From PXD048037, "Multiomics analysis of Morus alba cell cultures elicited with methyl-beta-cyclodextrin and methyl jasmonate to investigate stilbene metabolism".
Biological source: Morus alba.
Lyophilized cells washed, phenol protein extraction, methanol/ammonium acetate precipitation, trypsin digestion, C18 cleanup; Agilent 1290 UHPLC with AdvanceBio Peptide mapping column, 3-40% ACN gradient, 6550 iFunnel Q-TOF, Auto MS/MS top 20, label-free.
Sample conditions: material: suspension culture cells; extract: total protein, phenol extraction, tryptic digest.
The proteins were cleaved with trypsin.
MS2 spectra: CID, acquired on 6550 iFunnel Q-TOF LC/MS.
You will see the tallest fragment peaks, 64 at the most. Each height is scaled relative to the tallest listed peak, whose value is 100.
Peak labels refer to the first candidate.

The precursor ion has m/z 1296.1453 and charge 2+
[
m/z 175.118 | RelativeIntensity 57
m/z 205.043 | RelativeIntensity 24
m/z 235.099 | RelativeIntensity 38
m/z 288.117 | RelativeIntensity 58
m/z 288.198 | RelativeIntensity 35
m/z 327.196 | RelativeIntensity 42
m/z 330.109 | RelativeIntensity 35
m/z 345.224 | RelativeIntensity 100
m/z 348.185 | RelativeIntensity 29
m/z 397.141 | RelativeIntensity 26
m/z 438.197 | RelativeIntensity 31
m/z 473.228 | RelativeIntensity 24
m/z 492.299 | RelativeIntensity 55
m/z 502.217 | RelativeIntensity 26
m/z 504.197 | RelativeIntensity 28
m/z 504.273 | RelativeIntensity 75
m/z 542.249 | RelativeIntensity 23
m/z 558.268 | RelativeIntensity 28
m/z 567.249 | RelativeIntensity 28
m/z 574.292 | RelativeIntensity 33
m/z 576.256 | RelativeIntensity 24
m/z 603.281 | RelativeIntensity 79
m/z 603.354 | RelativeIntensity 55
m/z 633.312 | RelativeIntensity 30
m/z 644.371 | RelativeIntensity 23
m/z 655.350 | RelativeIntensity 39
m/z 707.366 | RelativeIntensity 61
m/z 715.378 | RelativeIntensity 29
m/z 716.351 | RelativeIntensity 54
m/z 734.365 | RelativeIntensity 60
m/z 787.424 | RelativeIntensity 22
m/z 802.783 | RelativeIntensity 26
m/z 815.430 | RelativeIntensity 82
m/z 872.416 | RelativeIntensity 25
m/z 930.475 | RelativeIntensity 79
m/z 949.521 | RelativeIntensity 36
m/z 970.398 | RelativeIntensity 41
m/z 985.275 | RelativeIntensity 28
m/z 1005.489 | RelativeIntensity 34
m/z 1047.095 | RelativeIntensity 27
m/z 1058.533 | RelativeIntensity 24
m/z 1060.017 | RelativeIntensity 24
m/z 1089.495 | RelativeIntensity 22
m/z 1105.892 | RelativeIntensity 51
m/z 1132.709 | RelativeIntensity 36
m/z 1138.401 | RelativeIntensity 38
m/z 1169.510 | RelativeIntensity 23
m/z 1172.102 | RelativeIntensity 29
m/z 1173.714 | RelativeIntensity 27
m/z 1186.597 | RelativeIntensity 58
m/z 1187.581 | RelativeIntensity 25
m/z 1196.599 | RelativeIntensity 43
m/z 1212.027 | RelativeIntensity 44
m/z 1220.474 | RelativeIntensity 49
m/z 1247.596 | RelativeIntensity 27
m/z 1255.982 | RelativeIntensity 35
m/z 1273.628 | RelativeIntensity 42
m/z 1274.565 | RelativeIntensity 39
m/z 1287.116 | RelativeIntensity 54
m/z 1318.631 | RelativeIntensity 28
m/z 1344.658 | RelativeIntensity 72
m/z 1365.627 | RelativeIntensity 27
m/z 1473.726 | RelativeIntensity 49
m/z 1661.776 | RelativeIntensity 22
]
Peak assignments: y3 at 345.224; b8-H2O at 815.430; b6-H2O at 603.281; y7 at 930.475; y12 at 1344.658; b7 at 734.365; b3 at 288.117; y10 at 1186.597; y1 at 175.118; y4 at 492.299; parent-H2O(2+) at 1287.116; b7-H2O at 716.351; y13 at 1473.726; y11 at 1273.628; y5 at 655.350; y2 at 288.198; b10 at 1005.489; y22-H2O(2+) at 1172.102; b13 at 1318.631; b12 at 1247.596; y9 at 1058.533; b17 at 1661.776
Hits:
1) TEGVSFLVGDLEASQGAFQYFGLR	99%
Modified residues: none
Elemental formula: C118H175N29O37
Monoisotopic mass: 2590.2704 Da
Intensity explained: 45%
Bond coverage: 14 of 23
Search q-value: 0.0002
Order not fixed by the main ion series: T1-G3, V4-L7, V8-D10, G16-A17, F18-Q19